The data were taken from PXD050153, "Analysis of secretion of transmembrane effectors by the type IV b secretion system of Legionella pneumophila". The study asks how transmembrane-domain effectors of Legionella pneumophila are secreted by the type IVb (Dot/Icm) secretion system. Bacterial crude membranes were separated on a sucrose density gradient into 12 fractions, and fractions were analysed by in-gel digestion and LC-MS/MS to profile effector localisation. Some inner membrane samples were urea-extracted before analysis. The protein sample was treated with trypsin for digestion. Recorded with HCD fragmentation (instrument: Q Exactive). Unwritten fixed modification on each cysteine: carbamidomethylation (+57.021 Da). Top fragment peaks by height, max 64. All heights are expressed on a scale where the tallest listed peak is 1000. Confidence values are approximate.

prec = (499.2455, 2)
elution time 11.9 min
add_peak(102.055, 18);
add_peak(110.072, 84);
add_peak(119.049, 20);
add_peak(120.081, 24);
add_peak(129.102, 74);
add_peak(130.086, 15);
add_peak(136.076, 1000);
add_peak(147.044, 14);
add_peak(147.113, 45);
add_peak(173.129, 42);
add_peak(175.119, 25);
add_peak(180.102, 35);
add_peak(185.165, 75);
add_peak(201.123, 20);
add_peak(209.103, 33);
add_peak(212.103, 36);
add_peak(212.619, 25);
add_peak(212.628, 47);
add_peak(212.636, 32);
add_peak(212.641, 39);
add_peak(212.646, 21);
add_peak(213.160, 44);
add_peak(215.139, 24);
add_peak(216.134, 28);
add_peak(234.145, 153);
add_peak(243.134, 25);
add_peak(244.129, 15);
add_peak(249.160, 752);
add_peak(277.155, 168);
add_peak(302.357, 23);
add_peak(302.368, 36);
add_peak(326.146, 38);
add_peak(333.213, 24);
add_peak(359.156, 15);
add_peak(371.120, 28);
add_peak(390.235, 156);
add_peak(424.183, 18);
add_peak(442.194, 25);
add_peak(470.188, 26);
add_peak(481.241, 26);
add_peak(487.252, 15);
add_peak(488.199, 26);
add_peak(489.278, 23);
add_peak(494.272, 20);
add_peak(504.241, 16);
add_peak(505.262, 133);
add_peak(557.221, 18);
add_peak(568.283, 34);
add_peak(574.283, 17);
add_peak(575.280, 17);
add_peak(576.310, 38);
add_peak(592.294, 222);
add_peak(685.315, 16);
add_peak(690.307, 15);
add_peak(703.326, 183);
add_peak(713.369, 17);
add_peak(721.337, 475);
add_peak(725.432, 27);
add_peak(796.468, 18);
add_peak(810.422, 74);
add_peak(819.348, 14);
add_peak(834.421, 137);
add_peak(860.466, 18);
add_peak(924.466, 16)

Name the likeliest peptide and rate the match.
YLESN[+0.9840]GVSK
Probability: 0.99
Other candidates: none

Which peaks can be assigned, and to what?
- immonium E, 102.055
- y1-H2O, 129.102
- y1-NH3, 130.086
- immonium Y, 136.076
- y1, 147.113
- int(LE-CO), 215.139
- y2-H2O, 216.134
- y2, 234.145
- int(LE), 243.134
- y5-H2O^2, 244.129
- a2, 249.160
- b2, 277.155
- y3, 333.213
- int(SN[+0.9840]GV), 359.156
- y4, 390.235
- y5-H2O, 487.252
- y5, 505.262
- y6-H2O, 574.283
- y6, 592.294
- y7-H2O, 703.326
- y7, 721.337
- y8, 834.421

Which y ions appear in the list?
y1, y2, y3, y4, y5, y6, y7 and y8.

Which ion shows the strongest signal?
Peak m/z 136.076 -> immonium Y: the immonium ion of tyrosine.

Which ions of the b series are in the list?
b2.

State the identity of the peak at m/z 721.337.
m/z 721.337 is due to y7, that is, the last 7 residues (ESNGVSK), charge 1+.